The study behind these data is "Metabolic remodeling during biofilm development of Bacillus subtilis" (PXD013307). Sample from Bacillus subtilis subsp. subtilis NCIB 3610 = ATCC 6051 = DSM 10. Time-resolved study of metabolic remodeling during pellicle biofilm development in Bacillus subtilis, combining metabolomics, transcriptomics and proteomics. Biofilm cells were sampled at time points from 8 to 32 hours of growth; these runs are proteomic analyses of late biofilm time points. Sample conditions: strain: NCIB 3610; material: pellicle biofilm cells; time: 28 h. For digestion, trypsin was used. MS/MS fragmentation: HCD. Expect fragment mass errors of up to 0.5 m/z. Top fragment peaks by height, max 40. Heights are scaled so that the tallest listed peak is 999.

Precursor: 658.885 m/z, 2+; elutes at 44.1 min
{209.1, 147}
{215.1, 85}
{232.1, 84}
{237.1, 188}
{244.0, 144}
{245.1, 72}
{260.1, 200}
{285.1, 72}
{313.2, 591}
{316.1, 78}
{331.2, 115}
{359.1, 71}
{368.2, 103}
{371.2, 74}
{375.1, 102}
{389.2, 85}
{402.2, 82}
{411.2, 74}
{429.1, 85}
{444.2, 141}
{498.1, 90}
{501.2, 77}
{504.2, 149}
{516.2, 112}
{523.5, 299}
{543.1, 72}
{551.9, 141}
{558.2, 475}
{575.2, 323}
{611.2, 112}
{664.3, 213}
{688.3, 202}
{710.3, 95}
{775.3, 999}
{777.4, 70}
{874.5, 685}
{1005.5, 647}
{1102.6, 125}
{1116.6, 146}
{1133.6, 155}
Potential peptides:
1. ITGPGNIYVALAK [0.99]
Explained intensity: 35%; Taxon: Bacillus subtilis; Observed mass: 1315.755 Da; Order not fixed by the main ion series: I1-T2, P4-N6, L11-K13
Peak annotations: y3 331.2, y4 402.2, y5 501.2, y6 664.3, y7 777.4, y7^2 389.2, y10^2 523.5, y11 1102.6, y11^2 551.9, b2 215.1, y3-H2O 313.2, y8-NH3 874.5, a3 244.0